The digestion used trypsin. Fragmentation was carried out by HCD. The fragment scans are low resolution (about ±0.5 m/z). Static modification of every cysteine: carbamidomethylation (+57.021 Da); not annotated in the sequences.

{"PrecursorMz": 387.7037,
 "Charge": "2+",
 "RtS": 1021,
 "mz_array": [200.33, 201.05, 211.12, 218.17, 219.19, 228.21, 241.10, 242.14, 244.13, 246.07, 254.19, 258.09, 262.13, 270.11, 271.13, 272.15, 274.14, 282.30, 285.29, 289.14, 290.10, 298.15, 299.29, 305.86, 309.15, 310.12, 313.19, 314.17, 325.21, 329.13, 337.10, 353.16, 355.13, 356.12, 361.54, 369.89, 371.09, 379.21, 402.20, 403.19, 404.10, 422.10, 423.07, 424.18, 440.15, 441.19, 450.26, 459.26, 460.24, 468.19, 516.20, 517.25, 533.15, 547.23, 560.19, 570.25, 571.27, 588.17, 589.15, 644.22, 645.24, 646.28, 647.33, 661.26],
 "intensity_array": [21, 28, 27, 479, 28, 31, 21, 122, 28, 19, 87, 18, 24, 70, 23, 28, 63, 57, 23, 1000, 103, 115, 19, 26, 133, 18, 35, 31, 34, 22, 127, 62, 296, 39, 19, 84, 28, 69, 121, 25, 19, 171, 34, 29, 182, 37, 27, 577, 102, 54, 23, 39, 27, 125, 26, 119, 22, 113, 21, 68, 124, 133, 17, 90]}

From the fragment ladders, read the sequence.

The precursor's neutral mass is 773.393 Da, given m/z 387.7037 and charge 2+.

From a start of water plus a proton (19.018), the y ions read from the C-terminal end:
y2 218.17: +199.15 = a gap that could be A + K/Q
y3 289.14: +70.97 = A
y4 402.20: +113.06 = L/I
y5 459.26: +57.06 = G
y6 588.17: +128.91 = E
y7 645.24: +57.07 = G
Spacing between the final y ion and MH+: 129.16 = E

Together the steps give EGEGLA(199.15 Da), with each open stretch written as its mass. L = Leu or Ile.

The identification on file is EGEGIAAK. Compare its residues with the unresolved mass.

Gap 199.15 -> AK (199.132)
Total: 773.392 Da calculated, 773.393 Da from the precursor.

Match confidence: 99%
Labelled peaks: 201.05: y2-NH3 | 218.17: y2 | 272.15: y3-NH3 | 289.14: y3 | 298.15: b3-H2O | 355.13: b4-H2O | 356.12: b4-H2O isotope | 402.20: y4 | 403.19: y4 isotope | 459.26: y5 | 460.24: y5 isotope | 468.19: b5-H2O | 570.25: y6-H2O | 588.17: y6 | 589.15: y6 isotope | 645.24: y7